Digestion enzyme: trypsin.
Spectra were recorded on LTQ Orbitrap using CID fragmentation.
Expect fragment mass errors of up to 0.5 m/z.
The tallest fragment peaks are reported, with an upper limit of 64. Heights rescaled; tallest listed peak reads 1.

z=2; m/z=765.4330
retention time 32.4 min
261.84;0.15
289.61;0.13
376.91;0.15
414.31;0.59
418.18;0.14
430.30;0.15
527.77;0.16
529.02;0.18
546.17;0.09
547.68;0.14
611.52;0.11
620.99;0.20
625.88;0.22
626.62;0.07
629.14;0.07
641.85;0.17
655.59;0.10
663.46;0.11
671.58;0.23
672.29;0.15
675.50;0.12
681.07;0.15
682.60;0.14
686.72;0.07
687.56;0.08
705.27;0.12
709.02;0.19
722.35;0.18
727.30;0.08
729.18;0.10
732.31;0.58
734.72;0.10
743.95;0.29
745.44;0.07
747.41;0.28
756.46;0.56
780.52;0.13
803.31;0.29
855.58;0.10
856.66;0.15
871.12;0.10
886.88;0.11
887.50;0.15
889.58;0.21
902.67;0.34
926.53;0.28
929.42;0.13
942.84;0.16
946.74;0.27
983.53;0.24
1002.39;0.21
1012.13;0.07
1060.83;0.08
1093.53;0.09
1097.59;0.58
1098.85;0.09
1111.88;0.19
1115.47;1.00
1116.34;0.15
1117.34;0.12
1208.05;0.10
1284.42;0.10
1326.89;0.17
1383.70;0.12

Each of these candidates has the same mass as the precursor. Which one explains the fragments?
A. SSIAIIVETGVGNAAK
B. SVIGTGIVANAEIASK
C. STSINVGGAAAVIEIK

B. b and y ions with a match: 3 for A, 10 for B and 7 for C.

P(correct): 0.99
Matched peaks: {"418.18": "y4", "732.31": "y7", "803.31": "y8", "902.67": "y9", "672.29": "y14^2+", "727.30": "b8", "983.53": "b11", "1383.70": "b15", "780.52": "b9-H2O", "430.30": "a5", "756.46": "precursor-H2O^2+"}